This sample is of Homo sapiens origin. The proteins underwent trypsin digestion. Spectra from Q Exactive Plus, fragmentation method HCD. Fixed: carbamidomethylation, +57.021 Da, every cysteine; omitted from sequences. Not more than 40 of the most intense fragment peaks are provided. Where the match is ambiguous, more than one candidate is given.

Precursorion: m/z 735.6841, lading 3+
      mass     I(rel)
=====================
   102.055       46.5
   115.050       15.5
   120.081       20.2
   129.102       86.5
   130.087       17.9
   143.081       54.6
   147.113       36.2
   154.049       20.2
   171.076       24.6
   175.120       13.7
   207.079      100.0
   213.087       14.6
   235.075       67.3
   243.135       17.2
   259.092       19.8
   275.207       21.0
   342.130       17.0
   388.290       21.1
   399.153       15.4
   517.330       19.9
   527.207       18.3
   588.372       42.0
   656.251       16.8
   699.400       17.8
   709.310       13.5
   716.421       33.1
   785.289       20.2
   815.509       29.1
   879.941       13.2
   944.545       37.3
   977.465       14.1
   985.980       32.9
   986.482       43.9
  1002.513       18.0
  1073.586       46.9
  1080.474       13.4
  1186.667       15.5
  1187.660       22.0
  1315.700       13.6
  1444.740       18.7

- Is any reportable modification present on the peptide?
  Yes, list oxidation on M1.

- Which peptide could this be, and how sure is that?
  M(ox)SPDEGQEELEEVQAELKK
Confidence: fairly high, 90%

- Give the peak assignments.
  147.113 -> y1 | 275.207 -> y2 | 388.290 -> y3 | 517.330 -> y4 | 588.372 -> y5 | 716.421 -> y6 | 815.509 -> y7 | 944.545 -> y8 | 1073.586 -> y9 | 1186.667 -> y10 | 1315.700 -> y11 | 1444.740 -> y12 | 879.941 -> y15(2+) | 985.980 -> y17(2+) | 235.075 -> b2 | 129.102 -> y1-H2O | 130.087 -> y1-NH3 | 699.400 -> y6-NH3 | 977.465 -> y17-NH3(2+) | 171.076 -> b2-CH4SO | 207.079 -> a2 | 213.087 -> int PD | 243.135 -> int EL | 259.092 -> int EE | 342.130 -> int PDE | 399.153 -> int PDEG | 527.207 -> int PDEGQ | 656.251 -> int PDEGQE | 102.055 -> imm E | 986.482 -> y17(2+) iso1 | 1187.660 -> y10 iso1

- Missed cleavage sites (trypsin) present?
  Total missed: 1 (after K18).

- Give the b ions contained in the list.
  b2.